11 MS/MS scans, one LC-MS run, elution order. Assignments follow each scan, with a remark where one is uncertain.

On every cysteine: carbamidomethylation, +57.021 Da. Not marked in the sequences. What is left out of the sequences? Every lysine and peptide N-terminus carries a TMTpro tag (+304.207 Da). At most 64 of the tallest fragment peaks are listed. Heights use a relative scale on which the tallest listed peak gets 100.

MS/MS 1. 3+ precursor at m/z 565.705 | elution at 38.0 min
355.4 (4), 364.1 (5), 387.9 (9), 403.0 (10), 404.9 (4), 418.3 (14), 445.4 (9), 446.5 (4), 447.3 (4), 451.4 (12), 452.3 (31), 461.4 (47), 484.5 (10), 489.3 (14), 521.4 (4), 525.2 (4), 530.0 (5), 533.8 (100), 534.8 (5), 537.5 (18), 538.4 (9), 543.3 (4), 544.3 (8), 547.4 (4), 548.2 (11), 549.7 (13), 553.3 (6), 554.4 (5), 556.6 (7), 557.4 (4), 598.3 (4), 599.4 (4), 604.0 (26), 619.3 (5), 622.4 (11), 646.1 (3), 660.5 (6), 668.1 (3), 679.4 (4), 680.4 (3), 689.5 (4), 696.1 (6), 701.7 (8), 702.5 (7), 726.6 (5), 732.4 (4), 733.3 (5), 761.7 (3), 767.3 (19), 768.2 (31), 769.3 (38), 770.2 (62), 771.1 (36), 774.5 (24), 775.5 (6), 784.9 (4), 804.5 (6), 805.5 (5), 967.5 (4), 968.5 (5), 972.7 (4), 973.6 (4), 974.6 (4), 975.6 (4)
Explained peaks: none
Proposed sequence: none found

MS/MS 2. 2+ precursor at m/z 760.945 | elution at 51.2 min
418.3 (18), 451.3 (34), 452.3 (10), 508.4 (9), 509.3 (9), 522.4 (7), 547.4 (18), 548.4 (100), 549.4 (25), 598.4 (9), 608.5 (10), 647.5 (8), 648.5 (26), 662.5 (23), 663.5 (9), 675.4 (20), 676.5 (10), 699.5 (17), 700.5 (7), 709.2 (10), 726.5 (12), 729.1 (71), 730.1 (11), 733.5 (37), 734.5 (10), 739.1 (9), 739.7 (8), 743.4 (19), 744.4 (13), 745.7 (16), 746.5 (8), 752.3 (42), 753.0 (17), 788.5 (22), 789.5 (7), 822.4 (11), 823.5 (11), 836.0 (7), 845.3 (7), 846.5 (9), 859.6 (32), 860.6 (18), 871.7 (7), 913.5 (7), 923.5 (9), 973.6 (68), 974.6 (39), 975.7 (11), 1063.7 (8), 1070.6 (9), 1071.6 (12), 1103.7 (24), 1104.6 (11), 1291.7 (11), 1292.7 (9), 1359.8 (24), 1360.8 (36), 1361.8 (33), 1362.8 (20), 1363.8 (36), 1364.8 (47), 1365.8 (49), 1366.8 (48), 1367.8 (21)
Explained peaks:
- y2 +FK, 598.4
- y3 +T, 699.5
- y5 +TL, 913.5
- b3 +SSE, 608.5
- b4 +T, 709.2
- b5 +L, 822.4
- b6 +T, 923.5
- b7 +F, 1070.6
- y1 or a2, 451.3
- precursor-H2O++, 752.3
- y3 isotope, 700.5
Proposed sequence: SSETLTFK (0.55); else other (0.45)

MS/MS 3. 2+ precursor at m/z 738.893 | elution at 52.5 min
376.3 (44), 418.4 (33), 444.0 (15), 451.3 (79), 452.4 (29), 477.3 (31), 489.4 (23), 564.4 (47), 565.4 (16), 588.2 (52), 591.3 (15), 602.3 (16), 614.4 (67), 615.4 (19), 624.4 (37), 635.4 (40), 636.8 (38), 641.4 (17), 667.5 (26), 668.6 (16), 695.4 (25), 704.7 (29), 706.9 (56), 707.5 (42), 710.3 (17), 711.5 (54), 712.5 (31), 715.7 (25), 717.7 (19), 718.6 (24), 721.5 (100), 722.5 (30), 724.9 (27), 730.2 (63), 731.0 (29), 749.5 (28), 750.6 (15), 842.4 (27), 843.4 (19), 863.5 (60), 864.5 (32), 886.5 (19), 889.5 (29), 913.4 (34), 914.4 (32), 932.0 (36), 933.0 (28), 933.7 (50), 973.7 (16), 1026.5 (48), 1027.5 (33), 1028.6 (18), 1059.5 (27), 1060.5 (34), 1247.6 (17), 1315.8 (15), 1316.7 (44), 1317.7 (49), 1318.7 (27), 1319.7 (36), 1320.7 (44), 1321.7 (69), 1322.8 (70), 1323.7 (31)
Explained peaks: none
Proposed sequence: no peptide assigned

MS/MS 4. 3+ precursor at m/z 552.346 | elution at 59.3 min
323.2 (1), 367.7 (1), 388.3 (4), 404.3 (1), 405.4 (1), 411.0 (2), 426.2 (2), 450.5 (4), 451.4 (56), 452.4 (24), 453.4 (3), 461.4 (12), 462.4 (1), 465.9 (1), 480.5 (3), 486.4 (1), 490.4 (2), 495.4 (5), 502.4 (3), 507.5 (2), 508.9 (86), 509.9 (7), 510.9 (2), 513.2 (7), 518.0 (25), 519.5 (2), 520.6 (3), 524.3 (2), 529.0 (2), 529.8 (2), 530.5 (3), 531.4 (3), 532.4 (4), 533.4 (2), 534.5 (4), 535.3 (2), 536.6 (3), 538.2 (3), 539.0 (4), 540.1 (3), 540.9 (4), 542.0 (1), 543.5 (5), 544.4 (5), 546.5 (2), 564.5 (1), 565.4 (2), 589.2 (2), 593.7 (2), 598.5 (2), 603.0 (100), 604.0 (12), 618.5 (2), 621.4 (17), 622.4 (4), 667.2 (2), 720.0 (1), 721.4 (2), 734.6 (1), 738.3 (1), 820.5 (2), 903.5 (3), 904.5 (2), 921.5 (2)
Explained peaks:
- y1 +K, 451.4
- y3 +AV, 621.4
- b6, 921.5
- b6++, 461.4
- b7++ +L, 518.0
- b9++ +AV, 603.0
- b7-H2O++, 508.9
- y1 isotope, 452.4
- y3 isotope, 622.4
Proposed sequence: VSTEVTLAVK (0.90)

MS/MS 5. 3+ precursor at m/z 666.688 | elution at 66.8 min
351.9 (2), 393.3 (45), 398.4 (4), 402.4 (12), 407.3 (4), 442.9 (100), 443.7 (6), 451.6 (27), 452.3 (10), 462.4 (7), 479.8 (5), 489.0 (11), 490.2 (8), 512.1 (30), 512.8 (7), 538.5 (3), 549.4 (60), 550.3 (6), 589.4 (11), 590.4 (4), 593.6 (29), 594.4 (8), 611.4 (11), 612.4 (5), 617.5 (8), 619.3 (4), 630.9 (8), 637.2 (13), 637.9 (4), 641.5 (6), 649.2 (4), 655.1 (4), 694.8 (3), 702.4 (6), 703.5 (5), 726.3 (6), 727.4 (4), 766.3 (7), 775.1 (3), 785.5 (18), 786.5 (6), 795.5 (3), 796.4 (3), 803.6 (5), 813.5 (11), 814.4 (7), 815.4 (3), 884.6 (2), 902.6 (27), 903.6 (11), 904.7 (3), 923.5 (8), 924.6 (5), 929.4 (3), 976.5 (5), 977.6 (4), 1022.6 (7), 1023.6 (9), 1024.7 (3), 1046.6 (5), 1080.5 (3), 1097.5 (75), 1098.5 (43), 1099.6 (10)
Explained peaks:
- y2 +CK, 611.4
- y3 +D, 726.3
- y4 +S, 813.5
- y5 +Y, 976.5
- y5++, 489.0
- y6++ +V, 538.5
- b5, 923.5
- b6 +V, 1022.6
- b6++, 512.1
- b8++ +YS, 637.2
- y4-NH3, 796.4
- b7++ or y7-H2O++, 593.6
- y2 isotope, 612.4
- y4 isotope, 814.4
- b5 isotope, 924.6
- y5 isotope, 977.6
Proposed sequence: LTFEQVYSDCK (0.90)

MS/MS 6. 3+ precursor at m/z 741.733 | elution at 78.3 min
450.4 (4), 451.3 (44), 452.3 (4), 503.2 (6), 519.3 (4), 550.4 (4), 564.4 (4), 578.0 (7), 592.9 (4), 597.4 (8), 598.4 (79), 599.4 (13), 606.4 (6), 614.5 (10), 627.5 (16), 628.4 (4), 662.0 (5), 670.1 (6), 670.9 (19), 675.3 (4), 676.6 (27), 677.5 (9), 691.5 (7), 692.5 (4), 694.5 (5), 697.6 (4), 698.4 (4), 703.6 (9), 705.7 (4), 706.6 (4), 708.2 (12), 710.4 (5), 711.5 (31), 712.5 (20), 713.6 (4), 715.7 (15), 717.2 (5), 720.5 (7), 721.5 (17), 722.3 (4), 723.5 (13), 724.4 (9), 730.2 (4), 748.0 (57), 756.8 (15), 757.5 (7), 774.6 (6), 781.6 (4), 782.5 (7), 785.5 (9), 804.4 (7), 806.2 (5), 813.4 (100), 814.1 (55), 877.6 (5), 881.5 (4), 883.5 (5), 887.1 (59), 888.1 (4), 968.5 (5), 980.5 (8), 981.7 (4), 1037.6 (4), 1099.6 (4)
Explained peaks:
- y1 +K, 451.3
- y2 +F, 598.4
- y3 +I, 711.5
- y4 +A, 782.5
- y5 +T, 883.5
- b3 +DGS, 564.4
- b7, 968.5
- b8 +M, 1099.6
- b9++ +Q, 614.5
- b10++ +L, 670.9
- b11++ +T, 721.5
- b12++ +A, 756.8
- b13++ +I, 813.4
- b14++ +F, 887.1
- b12-H2O++, 748.0
- y1 isotope, 452.3
- y2 isotope, 599.4
Proposed sequence: DGSSSTEMQLTAIFK (0.99)

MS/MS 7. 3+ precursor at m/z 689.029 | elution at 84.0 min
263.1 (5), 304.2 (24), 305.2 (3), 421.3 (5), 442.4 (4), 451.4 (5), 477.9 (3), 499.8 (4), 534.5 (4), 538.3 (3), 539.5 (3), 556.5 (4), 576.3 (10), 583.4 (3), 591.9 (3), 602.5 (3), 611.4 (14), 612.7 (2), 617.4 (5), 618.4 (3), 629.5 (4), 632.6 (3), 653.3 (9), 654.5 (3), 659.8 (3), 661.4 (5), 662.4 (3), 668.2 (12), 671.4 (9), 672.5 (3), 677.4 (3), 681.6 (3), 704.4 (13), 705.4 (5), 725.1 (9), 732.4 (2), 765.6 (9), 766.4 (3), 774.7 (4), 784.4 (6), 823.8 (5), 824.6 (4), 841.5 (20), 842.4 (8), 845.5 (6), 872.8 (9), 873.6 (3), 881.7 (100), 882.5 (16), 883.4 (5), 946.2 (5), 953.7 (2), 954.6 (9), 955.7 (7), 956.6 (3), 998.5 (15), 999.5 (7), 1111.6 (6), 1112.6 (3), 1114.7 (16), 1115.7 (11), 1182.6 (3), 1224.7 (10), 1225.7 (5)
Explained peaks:
- y2 +ER, 304.2
- y5 +VVD, 617.4
- y6 +S, 704.4
- y7 +H, 841.5
- y7++, 421.3
- y8 +I, 954.6
- y8++, 477.9
- y9++ +I, 534.5
- y10 +D, 1182.6
- y10++, 591.9
- y14++, 845.5
- b3 +AYN, 653.3
- b4 +M, 784.4
- b6 +VD, 998.5
- b7 +I, 1111.6
- b7++, 556.5
- b8 +I, 1224.7
- b9++ +H, 681.6
- b10++ +S, 725.1
- b13++ +VVD, 881.7
- b14++ +E, 946.2
- b11-H2O++, 765.6
- b13-H2O++, 872.8
- b3 isotope, 654.5
- y6 isotope, 705.4
- y7 isotope, 842.4
- y8 isotope, 955.7
- b6 isotope, 999.5
- b7 isotope, 1112.6
- b8 isotope, 1225.7
Proposed sequence: AYNMVDIIHSVVDER (0.99)

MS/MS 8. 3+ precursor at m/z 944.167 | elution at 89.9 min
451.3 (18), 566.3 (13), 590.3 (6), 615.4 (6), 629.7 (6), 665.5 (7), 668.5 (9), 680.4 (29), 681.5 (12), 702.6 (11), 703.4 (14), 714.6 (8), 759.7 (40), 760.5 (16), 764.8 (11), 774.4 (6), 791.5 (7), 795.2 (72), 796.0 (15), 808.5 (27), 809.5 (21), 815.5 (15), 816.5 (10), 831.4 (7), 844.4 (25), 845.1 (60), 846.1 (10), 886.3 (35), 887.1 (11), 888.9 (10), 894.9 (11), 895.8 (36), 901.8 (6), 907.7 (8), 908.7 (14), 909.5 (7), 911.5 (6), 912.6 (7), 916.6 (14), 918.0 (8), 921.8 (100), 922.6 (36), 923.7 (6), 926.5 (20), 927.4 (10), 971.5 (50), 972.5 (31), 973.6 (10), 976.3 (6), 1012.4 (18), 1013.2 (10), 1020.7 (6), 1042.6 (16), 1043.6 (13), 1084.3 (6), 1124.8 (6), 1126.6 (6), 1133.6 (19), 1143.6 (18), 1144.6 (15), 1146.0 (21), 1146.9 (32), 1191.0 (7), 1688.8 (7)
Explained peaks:
- y1 +K, 451.3
- y2 +D, 566.3
- y3 +N, 680.4
- y4 +Q, 808.5
- y5 +Y, 971.5
- y6 +A, 1042.6
- y7 +T, 1143.6
- y12, 1688.8
- y12++, 845.1
- y13++ +T, 895.8
- b3 +TYV, 668.5
- b4 +F, 815.5
- b5 +P, 912.6
- b10++, 759.7
- b11++ +A, 795.2
- b13++ +VT, 894.9
- b15++ +AY, 1012.4
- b18++ +QND, 1191.0
- y4-NH3, 791.5
- y7-NH3, 1126.6
- b14-H2O++, 921.8
- y3 isotope, 681.5
- y5 isotope, 972.5
- y6 isotope, 1043.6
- y7 isotope, 1144.6
Proposed sequence: TYVFPETDFIAVTAYQNDK (0.99)

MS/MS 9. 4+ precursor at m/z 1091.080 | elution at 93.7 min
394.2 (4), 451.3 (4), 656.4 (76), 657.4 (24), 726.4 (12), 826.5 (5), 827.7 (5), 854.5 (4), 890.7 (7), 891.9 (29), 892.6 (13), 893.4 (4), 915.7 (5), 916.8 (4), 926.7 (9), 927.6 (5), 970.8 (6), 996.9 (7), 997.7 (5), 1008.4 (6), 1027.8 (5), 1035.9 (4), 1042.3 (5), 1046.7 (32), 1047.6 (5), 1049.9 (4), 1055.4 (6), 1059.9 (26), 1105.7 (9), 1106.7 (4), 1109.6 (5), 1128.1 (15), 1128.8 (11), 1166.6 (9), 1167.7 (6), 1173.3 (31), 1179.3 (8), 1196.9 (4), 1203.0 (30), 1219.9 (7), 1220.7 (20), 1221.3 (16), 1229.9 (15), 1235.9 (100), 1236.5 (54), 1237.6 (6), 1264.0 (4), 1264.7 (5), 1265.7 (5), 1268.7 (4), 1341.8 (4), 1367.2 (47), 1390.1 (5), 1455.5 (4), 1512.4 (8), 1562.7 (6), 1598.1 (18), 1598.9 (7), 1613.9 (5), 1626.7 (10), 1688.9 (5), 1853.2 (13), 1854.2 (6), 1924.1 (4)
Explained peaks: none
Proposed sequence: no peptide assigned

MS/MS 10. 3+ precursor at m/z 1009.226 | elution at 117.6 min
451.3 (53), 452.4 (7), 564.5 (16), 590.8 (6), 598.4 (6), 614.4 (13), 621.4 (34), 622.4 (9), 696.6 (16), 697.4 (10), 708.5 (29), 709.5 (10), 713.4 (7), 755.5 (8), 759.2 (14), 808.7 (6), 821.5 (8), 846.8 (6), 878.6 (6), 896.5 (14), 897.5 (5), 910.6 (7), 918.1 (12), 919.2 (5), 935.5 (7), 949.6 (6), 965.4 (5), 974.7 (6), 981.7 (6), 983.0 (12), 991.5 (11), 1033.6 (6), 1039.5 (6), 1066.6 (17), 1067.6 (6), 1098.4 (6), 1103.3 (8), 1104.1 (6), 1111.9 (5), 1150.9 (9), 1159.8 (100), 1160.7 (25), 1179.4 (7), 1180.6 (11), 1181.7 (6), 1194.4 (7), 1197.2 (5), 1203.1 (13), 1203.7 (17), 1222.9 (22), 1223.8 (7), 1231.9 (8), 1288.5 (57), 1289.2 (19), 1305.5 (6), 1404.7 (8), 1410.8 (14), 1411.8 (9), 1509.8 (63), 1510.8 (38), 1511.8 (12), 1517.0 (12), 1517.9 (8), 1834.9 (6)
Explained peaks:
- y1 +K, 451.3
- y2 +L, 564.5
- y3 +G, 621.4
- y4 +S, 708.5
- y5 +L, 821.5
- y6 +Q, 949.6
- y11, 1517.0
- y11++, 759.2
- y12++ +V, 808.7
- b7, 1033.6
- b8 +F, 1180.6
- b8++, 590.8
- b10 +TE, 1410.8
- b11 +V, 1509.8
- b11++, 755.5
- b14 +PEV, 1834.9
- b14++, 918.1
- b15++ +L, 974.7
- b17++ +EQ, 1103.3
- b18++ +L, 1159.8
- b19++ +S, 1203.1
- b20++ +G, 1231.9
- b21++ +L, 1288.5
- b15-H2O++, 965.4
- b18-H2O++, 1150.9
- b20-H2O++, 1222.9
- y1 isotope, 452.4
- y3 isotope, 622.4
- y4 isotope, 709.5
- b10 isotope, 1411.8
- b11 isotope, 1510.8
- y11 isotope, 1517.9
Proposed sequence: LDLGSNEFTEVPEVLEQLSGLK (0.99)

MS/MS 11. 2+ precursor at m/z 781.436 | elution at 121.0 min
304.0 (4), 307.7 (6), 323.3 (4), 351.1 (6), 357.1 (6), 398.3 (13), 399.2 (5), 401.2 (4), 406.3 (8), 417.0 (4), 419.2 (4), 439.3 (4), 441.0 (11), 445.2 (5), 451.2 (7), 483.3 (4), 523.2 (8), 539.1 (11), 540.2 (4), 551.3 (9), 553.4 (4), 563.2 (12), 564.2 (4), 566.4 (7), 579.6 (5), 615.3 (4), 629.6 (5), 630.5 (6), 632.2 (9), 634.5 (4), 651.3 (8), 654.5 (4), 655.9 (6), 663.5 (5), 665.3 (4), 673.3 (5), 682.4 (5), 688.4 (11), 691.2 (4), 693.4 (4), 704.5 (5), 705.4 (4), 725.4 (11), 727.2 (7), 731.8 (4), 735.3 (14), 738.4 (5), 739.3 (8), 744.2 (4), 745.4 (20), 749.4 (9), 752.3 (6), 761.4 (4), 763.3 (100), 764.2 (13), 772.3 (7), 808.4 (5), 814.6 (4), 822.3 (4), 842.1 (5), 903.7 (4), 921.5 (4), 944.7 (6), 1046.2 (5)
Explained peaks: none
Proposed sequence: no reliable match

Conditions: The biological material was derived from Homo sapiens. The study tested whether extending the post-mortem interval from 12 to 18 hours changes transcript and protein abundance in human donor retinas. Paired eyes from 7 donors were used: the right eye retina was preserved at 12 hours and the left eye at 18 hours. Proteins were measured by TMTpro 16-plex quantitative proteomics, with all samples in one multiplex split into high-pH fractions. Retina punches were lysed in SDS/TEAB by bead beating and sonication, then S-Trap trypsin digested and TMTpro 16-plex labelled. The mixture was split into 20 online high-pH fractions, then run on low-pH 140-min RP LC on an Orbitrap Eclipse with SPS-MS3. Recorded for this sample: material: retina (macular punch inferior to fovea); mixed in multiplex: post-mortem interval 12 h and 18 h, 7 donors; fraction: high pH fraction 29% acetonitrile. The enzyme used for digestion was trypsin. Run on Orbitrap Eclipse, fragmented with CID. Fragment masses are of low resolution, good to about 0.5 m/z.